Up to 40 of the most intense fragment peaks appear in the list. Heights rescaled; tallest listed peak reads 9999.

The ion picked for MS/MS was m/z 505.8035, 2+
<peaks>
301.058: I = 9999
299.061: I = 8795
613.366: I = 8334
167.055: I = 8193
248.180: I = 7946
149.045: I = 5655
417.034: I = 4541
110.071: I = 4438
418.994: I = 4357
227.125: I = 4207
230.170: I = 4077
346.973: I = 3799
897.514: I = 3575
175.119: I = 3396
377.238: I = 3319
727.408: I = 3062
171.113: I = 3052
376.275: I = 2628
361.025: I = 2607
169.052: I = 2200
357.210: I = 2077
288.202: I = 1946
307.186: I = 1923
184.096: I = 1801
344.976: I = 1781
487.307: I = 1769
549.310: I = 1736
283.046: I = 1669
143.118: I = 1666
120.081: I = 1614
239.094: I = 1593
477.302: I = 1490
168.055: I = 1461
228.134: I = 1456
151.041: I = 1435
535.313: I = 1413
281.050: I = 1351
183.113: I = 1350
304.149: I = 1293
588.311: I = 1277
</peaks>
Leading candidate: IGLNPEVIR
Chance of being right: 0.99
Modifications: none; Elemental formula: C45H79N13O13; Calculated monoisotopic mass: 1009.5920 Da; Precursor error: +0.4 ppm; Matched intensity: 21%; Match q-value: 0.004; From protein: Aminodeoxychorismate/anthranilate synthase component II (DQK91_05020, A0A6P1ZJX3); Residues: 22-30; Species: Oceanidesulfovibrio marinus; Measured neutral mass: 1009.592 Da; Stretches of unproven order: P5-V7
Peaks accounted for: a2 = 143.118, b2 = 171.113, y1 = 175.119, y2 = 288.202, y5++ = 307.186, y5 = 613.366, y6 = 727.408, y8 = 897.514

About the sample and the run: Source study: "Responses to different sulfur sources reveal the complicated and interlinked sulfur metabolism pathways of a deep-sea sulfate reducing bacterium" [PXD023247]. The sample originates from Oceanidesulfovibrio marinus. Recorded for this sample: run type: fraction series; strain: CS1; material: cells. Peptides were produced with trypsin as the protease. Instrument: Q Exactive Plus; fragmentation: HCD.